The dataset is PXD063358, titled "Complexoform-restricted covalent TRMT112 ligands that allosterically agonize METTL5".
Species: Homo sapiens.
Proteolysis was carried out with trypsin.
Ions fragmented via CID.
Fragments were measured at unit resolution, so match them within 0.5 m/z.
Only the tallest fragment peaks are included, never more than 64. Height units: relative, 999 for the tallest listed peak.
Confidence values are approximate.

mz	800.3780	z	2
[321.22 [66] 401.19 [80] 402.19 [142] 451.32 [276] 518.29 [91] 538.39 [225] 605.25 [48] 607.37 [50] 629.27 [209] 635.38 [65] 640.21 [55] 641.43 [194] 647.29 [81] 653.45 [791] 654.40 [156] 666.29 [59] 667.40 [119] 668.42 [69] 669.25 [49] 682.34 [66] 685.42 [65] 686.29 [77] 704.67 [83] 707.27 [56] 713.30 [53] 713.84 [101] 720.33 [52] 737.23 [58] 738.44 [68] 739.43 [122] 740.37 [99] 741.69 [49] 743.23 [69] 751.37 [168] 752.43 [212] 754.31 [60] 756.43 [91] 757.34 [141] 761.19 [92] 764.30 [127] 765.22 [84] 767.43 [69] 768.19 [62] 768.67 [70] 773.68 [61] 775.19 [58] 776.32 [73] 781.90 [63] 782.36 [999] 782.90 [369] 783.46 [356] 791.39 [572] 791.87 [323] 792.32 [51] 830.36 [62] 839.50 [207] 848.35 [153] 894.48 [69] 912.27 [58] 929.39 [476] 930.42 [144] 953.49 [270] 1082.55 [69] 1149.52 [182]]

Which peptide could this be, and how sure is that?
[+42.0106]-MENTENSVDSK[+304.2071]
Confidence in the match: 0.99

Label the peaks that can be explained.
653.45 y3, 791.39 p-H2O 2+, 929.39 b8-H2O, 451.32 y1, 953.49 y6, 538.39 y2, 752.43 y4, 629.27 b5-H2O, 839.50 y5, 1149.52 b10, 654.40 y3 isotope, 848.35 b7, 713.84 y10 2+, 761.19 b6, 518.29 b4, 647.29 b5, 1082.55 y7, 743.23 b6-H2O, 635.38 y3-H2O, 830.36 b7-H2O

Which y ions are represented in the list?
y1, y2, y3, y4, y5, y6, y7 and y10.